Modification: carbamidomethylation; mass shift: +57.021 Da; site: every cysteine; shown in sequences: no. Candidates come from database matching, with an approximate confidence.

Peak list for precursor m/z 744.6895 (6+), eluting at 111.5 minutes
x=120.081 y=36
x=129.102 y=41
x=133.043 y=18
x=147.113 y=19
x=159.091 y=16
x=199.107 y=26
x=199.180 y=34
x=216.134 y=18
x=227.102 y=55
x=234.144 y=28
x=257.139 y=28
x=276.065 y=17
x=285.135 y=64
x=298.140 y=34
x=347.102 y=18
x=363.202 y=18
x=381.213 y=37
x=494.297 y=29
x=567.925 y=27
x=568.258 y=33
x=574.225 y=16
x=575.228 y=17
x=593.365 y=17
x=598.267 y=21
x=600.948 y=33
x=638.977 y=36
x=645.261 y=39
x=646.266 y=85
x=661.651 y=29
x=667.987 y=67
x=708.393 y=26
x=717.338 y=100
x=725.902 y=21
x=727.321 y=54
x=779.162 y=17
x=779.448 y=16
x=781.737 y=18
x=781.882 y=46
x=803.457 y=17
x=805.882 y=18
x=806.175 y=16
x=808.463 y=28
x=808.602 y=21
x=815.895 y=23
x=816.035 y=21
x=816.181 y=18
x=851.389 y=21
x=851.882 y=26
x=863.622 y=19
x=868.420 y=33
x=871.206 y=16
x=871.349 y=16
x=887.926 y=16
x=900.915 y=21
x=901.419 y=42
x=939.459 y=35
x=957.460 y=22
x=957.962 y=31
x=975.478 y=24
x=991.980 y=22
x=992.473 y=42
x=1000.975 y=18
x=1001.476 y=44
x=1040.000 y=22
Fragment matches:
mz,ion
147.113,y1
234.144,y2
381.213,y3
494.297,y4
593.365,y5
708.393,y6
868.420,y7
939.459,y8
975.478,y17^2
285.135,b2
574.225,b5
645.261,b6
851.389,b14^2
567.925,b14^3
900.915,b15^2
600.948,b15^3
957.460,b16^2
1000.975,b17^2
129.102,y1-H2O
216.134,y2-H2O
363.202,y3-H2O
991.980,b17-H2O^2
992.473,b17-NH3^2
257.139,a2
298.140,internal PEA
347.102,internal ACD
120.081,F immonium
133.043,C(cam) immonium
568.258,b14^3 iso1
901.419,b15^2 iso1
957.962,b16^2 iso1
Ranking:
1. HFSSDAVPHPRFYCVLSPEASEDDLN[Ammonia-loss]RLDSVACDVLFSK, 35%
Measured neutral mass: 4462.093 Da

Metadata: The proteins underwent trypsin digestion. Setup: Orbitrap Exploris 480, HCD.